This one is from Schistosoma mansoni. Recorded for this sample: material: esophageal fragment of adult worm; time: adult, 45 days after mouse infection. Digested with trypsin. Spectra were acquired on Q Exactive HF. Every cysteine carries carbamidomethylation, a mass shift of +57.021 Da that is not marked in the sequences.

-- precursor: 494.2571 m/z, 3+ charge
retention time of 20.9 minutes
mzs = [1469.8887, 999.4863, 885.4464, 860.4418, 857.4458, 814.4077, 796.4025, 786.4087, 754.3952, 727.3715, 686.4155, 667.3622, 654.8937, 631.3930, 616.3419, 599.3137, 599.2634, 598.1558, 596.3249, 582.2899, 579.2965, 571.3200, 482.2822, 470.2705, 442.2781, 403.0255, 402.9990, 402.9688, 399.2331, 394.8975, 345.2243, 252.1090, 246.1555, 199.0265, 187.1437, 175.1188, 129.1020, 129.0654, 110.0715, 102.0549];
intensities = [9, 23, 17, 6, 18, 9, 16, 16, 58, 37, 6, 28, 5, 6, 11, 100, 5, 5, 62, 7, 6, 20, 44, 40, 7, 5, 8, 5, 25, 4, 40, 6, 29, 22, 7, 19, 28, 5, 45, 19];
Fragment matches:
mz,ion
175.1188,y1
246.1555,y2
345.2243,y3
482.2822,y4
596.3249,y5
667.3622,y6
754.3952,y7
399.2331,b3
470.2705,b4
599.3137,b5
727.3715,b6
814.4077,b7
885.4464,b8
999.4863,b9
579.2965,y5-NH3
582.2899,b5-NH3
442.2781,a4
571.3200,a5
786.4087,a7
857.4458,a8
252.1090,NH internal
102.0549,E immonium
110.0715,H immonium
Best hit: RLEAEQSANHVAR (very strong, 99%)
Mods: none
Molecular formula: C60H101N23O21
Bonds covered: 10 of 12
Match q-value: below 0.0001
Protein match: Dynactin subunit 1 (A0A3Q0KPL2)
Taxon: Schistosoma mansoni
Neutral mass: 1479.749 Da
Residues the ladder does not order: R1-E3